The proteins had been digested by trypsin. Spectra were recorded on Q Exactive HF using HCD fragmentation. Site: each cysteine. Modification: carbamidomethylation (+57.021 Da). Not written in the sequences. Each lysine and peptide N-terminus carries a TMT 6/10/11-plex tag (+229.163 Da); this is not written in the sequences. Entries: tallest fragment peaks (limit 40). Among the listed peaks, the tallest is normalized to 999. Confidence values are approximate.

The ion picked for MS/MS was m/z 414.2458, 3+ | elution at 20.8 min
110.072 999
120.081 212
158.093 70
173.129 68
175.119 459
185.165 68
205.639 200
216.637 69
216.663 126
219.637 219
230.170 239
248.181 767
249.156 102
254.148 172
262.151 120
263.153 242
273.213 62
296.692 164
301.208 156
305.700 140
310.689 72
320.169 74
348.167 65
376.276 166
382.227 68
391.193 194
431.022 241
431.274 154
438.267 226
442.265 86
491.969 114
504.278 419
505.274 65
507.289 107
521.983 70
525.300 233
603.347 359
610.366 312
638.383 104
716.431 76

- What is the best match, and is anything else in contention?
  AHSLVLTDR [very high, 99%]

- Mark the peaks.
  175.12 -> y1; 391.19 -> y3; 504.28 -> y4; 603.35 -> y5; 716.43 -> y6; 301.21 -> b1; 438.27 -> b2; 219.64 -> b2²⁺; 525.30 -> b3; 263.15 -> b3²⁺; 638.38 -> b4; 158.09 -> y1-NH3; 507.29 -> b3-H2O; 254.15 -> b3-H2O²⁺; 310.69 -> b4-H2O²⁺; 273.21 -> a1; 110.07 -> immonium H; 230.17 -> cleaved tag

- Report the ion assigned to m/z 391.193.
  It is y3 at m/z 391.193: the last 3 residues (TDR), charge 1+.

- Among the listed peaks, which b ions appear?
  b1, b2, b3 and b4.

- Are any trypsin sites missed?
  No site was missed.